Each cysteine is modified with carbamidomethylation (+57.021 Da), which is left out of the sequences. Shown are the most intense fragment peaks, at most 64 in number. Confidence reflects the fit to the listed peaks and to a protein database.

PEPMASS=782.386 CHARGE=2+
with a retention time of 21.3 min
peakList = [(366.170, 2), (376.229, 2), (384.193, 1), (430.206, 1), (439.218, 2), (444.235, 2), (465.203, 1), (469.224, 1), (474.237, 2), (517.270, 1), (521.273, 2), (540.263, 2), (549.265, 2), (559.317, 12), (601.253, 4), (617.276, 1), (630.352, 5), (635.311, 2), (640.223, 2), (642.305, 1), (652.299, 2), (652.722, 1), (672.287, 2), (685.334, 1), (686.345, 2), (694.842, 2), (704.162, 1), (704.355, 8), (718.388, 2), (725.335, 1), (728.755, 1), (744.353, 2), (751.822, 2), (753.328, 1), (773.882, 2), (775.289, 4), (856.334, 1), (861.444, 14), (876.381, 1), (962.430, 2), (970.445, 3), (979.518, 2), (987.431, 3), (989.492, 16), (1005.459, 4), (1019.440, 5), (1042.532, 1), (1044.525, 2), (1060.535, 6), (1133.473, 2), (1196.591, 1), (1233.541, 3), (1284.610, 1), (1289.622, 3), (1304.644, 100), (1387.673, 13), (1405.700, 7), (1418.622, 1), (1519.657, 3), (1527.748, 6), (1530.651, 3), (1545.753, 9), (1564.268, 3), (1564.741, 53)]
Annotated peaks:
y(5) 559.32
y(6) 630.35
b(7)-H2O 685.33
y(14)-NH3++ 694.84
p-NH3++ 773.88
y(9) 861.44
y(10) 989.49
b(11) 1005.46
y(11)-H2O 1042.53
y(11) 1060.54
b(14)-H2O 1284.61
y(13) 1304.64
y(14)-H2O 1387.67
y(14) 1405.70
Interpretation: ASTPFAQGSSAPSLSR (prob. 0.90)
Modified residues: none
Elemental formula: C66H106N20O24
Monoisotopic mass: 1562.7689 Da
Explained intensity: 52%
Protein match: Uncharacterized protein (PDIGIT_LOCUS5570, A0A9W4UAN7)
Position in protein: 707-722
Species: Periconia digitata
Order taken from the database: A1-S2, P4-F5, G8-S10, P12-R16

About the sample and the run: Sampled organism(s): Periconia digitata. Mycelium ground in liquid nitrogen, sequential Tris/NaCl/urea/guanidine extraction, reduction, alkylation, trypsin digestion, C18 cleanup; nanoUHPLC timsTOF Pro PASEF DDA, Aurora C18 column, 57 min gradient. Experimental condition: strain: Y3 (CNCM I-4278); material: mycelium. The peptides result from digestion with trypsin. Mass spectrometer used: timsTOF Pro.